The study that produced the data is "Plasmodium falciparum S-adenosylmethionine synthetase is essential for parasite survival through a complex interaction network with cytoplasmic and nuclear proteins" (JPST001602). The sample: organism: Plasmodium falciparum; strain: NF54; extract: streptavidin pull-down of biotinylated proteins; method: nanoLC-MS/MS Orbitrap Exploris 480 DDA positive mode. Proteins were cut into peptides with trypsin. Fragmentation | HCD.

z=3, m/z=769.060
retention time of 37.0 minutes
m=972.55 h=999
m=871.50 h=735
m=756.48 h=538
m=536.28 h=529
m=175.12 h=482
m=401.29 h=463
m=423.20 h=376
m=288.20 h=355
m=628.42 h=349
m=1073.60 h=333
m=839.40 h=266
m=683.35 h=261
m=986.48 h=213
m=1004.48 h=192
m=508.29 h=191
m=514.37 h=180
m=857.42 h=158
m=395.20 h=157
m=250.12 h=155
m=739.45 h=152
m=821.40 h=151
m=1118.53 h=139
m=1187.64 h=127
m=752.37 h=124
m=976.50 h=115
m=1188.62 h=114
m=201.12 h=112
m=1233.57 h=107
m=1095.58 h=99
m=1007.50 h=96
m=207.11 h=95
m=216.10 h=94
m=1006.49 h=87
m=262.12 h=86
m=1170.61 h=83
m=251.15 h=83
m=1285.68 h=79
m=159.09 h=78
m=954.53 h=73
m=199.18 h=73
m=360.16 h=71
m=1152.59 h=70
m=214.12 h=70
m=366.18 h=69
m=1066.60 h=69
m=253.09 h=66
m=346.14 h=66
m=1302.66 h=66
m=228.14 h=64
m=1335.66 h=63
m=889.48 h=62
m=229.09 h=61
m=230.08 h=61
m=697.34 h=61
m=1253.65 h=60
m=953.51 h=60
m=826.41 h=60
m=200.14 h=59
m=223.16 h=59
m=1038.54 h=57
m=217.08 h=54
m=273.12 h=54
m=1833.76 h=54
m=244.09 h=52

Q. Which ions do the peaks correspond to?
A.
972.55 y8
871.50 y7
756.48 y6
536.28 b5
175.12 y1
401.29 y3
423.20 b4
288.20 y2
628.42 y5
1073.60 y9
839.40 b8-H2O
683.35 b6
986.48 b9-H2O
1004.48 b9
508.29 a5
514.37 y4
857.42 b8
395.20 a4
739.45 y6-NH3
1118.53 b10
1187.64 y10
752.37 b7-H2O
216.10 int(NT)
262.12 int(FN)
1170.61 y10-NH3
251.15 int(HI)
954.53 y8-H2O
366.18 int(IDH)
253.09 int(DH)
228.14 int(NI)
229.09 int(NN)
200.14 int(NI-CO)
223.16 int(HI-CO)
217.08 int(TD)
244.09 int(DQ)

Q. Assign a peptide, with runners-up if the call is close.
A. GIDHIFSSFNNTTDQNILLR (prob. 99%)

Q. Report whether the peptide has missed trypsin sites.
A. There are none.

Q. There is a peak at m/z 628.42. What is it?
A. The identity of the m/z 628.42 peak is y5: the last 5 residues (NILLR), charge 1+.

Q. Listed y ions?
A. y1, y2, y3, y4, y5, y6, y7, y8, y9 and y10.

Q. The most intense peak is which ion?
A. m/z 972.55 is identified as y8, representing the last 8 residues (TDQNILLR), charge 1+.